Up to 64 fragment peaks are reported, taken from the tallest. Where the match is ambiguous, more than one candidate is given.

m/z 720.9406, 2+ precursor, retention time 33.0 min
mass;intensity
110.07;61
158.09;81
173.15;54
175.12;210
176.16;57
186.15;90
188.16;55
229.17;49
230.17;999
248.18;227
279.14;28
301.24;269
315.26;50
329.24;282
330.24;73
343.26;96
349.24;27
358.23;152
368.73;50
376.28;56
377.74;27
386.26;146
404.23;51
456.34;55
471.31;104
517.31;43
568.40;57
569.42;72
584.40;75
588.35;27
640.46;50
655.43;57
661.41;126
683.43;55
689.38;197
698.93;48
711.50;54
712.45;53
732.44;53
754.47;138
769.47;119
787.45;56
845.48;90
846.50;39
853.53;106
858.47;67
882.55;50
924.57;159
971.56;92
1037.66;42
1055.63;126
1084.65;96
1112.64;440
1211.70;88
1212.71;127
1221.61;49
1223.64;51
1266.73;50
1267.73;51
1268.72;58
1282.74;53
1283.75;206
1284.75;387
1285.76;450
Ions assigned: {"230.17": "tag ion", "1112.64": "y12", "329.24": "b1", "301.24": "a1", "175.12": "y1", "924.57": "b8", "386.26": "b2", "754.47": "b6", "1055.63": "y11", "853.53": "b7", "845.48": "y9", "158.09": "y1-NH3", "655.43": "a5", "683.43": "b5", "404.23": "y4", "517.31": "y5", "1037.66": "b9", "588.35": "y6"}
Possible identities:
- [TMT6plex]-VGPISAVAITAGR: firm
Mods: a TMT 6/10/11-plex tag on the N-terminus
Mass error: +0.2 ppm
Share of listed intensity explained: 44%
Backbone bonds with an ion: 9 of 12
Protein's organism: Homo sapiens
Precursor neutral mass: 1439.867 Da
Order taken from the database: P3-I4, T10-G12

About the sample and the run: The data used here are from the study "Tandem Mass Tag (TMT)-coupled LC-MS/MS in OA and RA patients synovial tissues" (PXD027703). Biological source: Homo sapiens. Recorded for this sample: run type: fraction series; material: synovial tissue; mixed groups: rheumatoid arthritis pools and osteoarthritis pools; extract: high pH reversed-phase peptide fraction. Proteolysis: trypsin. Recorded with HCD fragmentation (instrument: Q Exactive).